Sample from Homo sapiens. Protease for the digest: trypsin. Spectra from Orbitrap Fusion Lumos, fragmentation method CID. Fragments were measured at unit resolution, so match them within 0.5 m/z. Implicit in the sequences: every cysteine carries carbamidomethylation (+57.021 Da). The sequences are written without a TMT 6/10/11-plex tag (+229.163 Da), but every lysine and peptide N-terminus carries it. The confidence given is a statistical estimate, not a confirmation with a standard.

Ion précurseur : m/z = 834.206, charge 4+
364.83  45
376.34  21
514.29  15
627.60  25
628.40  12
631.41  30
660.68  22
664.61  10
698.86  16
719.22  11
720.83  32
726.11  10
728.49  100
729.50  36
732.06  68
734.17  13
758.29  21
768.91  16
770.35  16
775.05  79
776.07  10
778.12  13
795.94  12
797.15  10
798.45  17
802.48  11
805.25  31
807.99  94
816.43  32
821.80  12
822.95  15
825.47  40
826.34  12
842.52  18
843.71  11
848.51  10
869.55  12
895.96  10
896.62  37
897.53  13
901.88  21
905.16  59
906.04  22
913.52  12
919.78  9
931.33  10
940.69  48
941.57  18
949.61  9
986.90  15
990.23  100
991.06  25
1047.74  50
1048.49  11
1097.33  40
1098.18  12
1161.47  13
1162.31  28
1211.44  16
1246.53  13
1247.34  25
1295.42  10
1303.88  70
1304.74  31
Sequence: LAQAMETALAHLESLAVDVEVANPPASK (secure)
Monoisotopic mass: 3332.8056 Da | Intensity explained: 44% | Cleavages seen: 13 of 27 | Precursor neutral mass: 3332.795 Da
Peak labels: 364.83 y5++, 376.34 y1+, 514.29 a3+, 631.41 y4+, 728.49 y5+, 729.50 y5+ iso1, 805.25 b13++, 842.52 y6+, 843.71 y6+ iso1, 848.51 b14++, 905.16 b15++, 913.52 y7+, 940.69 b16++, 990.23 b17++, 1047.74 b18++, 1097.33 b19++, 1161.47 b20++, 1211.44 b21++, 1246.53 b22++, 1303.88 b23++